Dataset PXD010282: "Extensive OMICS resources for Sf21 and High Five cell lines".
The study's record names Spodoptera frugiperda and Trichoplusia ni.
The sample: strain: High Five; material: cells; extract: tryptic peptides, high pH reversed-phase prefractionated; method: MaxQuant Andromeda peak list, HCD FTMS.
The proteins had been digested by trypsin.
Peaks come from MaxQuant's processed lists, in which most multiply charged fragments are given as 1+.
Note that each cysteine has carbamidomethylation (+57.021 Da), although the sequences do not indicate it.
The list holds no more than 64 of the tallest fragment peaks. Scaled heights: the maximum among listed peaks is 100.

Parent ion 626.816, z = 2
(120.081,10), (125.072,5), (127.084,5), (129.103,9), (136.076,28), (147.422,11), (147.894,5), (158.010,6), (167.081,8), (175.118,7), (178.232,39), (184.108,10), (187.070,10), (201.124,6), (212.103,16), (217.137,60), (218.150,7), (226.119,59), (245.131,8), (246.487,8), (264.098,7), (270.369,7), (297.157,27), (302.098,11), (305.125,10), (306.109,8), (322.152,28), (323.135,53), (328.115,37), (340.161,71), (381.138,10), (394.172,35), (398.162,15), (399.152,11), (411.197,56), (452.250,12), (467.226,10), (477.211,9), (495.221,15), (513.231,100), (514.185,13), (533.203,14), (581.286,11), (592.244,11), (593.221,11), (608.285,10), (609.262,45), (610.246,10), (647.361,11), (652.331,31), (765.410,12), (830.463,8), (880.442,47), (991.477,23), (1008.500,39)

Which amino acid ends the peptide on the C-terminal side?
K, lysine.

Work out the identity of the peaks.
y2: 218.150
y4: 452.250
y5: 581.286
y6: 652.331
y7: 765.410
y8: 880.442
y9: 1008.500
b2: 245.131
y1-H2O: 129.103
y2-NH3: 201.124
y9-NH3: 991.477
a2: 217.137
immonium F: 120.081

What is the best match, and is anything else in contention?
MLQDIAESFAK, probability 99%

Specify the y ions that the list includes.
y2, y4, y5, y6, y7, y8 and y9.